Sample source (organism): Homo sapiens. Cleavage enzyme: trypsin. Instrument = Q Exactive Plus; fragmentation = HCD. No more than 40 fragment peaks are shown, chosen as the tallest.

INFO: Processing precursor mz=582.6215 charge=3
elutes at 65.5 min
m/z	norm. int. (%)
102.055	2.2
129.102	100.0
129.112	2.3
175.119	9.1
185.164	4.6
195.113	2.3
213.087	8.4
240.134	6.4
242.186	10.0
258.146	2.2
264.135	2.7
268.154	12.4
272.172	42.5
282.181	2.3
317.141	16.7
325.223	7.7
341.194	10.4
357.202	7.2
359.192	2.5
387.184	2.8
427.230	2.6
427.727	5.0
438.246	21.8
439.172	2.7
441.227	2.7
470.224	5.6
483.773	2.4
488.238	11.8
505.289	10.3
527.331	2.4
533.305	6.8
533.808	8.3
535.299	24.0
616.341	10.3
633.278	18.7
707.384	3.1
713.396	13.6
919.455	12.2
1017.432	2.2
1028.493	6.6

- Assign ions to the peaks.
  175.119 -> y1, 272.172 -> y2, 439.172 -> y3, 633.278 -> y5, 317.141 -> y5^2+, 1017.432 -> y9, 242.186 -> b2, 341.194 -> y3-98, 438.246 -> y4-98, 535.299 -> y5-98, 268.154 -> y5-98^2+, 707.384 -> y7-98, 919.455 -> y9-98, 325.223 -> b3-18, 195.113 -> int. PP, 213.087 -> int. PD, 240.134 -> int. EK-18, 258.146 -> int. EK, 359.192 -> int. KTE, 387.184 -> int. EKE, 470.224 -> int. KEPD, 488.238 -> int. TEKE, 102.055 -> imm E, 129.112 -> imm R

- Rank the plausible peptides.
  - LKTEKEPDATPPS[Phospho]PR 98%